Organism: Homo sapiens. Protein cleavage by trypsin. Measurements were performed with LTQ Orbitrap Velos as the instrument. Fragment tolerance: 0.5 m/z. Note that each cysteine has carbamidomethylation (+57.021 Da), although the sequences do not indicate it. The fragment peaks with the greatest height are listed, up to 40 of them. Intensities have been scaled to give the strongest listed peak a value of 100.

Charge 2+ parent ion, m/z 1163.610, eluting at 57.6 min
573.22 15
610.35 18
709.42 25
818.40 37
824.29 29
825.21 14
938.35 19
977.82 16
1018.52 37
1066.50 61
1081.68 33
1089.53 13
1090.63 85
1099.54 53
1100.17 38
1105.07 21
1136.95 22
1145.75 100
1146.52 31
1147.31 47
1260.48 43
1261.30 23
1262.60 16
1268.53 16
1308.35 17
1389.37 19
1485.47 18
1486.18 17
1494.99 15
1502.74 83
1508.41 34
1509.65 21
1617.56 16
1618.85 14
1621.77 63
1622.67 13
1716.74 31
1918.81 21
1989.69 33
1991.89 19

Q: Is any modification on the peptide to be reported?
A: No modification to report.

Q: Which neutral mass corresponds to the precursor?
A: 2325.205 Da. Working: subtract the proton mass 1.00728 from the m/z, then multiply by 2.

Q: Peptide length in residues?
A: Residues: 21.

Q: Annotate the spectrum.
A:
818.40  y7
1018.52  y9 +SL
1147.31  y10 +E
1260.48  y11 +I
1389.37  y12 +E
1502.74  y13 +L
1617.56  y14 +D
1716.74  y15 +V
1918.81  y17 +SD
1989.69  y18 +A
1099.54  y20++ +HA
610.35  b6
709.42  b7 +V
824.29  b8 +D
1066.50  b10 +LE
1308.35  b12 +IE
1508.41  b14 +SL
1621.77  b15 +L
1991.89  b18 +NQQ
573.22  y5-H2O
1090.63  b20++ or y20-H2O++
825.21  b8 isotope
1261.30  y11 isotope
1622.67  b15 isotope

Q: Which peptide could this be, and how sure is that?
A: KHAASDVDLEIESLLNQQSTK (0.99)

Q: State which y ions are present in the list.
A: y7, y9, y10, y11, y12, y13, y14, y15, y17, y18 and y20.

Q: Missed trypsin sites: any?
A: 1 (after K1).

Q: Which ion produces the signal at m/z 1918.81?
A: m/z 1918.81 is y17: the last 17 residues (SDVDLEIESLLNQQSTK), charge 1+.

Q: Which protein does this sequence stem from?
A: N(6)-adenosine-methyltransferase catalytic subunit METTL3 (METTL3, Q86U44), residues 215 to 235.